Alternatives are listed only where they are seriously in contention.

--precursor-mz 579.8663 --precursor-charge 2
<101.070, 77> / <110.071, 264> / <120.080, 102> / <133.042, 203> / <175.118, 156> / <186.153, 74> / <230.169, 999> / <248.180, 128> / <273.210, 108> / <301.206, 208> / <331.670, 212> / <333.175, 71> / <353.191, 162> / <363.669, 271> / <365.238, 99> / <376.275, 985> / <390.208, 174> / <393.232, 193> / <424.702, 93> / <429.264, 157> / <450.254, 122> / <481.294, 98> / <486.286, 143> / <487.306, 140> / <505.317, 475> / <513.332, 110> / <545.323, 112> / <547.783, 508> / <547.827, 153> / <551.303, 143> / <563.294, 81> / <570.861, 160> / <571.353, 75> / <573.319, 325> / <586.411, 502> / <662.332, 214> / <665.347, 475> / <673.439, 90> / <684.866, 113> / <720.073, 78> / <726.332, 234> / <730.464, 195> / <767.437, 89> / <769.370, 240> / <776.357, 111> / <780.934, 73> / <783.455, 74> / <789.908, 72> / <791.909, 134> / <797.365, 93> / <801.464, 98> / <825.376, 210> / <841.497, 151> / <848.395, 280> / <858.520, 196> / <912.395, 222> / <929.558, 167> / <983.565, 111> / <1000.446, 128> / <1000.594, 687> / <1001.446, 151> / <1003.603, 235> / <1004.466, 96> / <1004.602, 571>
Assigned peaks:
y1: 376.275
y3: 586.411
y4: 673.439
y5: 730.464
y6: 858.520
b1: 301.206
b2: 429.264
b3: 486.286
b4: 573.319
b6: 783.455
y6-NH3: 841.497
a1: 273.210
a4: 545.323
parent-H2O++: 570.861
parent-NH3++: 571.353
imm(Q): 101.070
tag ion: 230.169
Call: (+229.16)-AQGSPLK(+229.16), 0.99
Theoretical neutral mass: 1157.7174 Da; Precursor error: +0.6 ppm; Matched intensity: 34%; Source protein: A kinase-anchoring proteins AKAP-5 and AKAP-12 calmodulin (CaM)-binding domain-containing protein (AKAP12, A0ABI7Y1Y1); Protein positions: 406-412; Observed mass: 1157.718 Da; Order taken from the database: P5-L6

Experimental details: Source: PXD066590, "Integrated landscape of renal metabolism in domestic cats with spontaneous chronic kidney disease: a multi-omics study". Source species: Felis catus. Experimental condition: material: kidney cortex. The digest was prepared with trypsin. Source instrument: Orbitrap Fusion Lumos.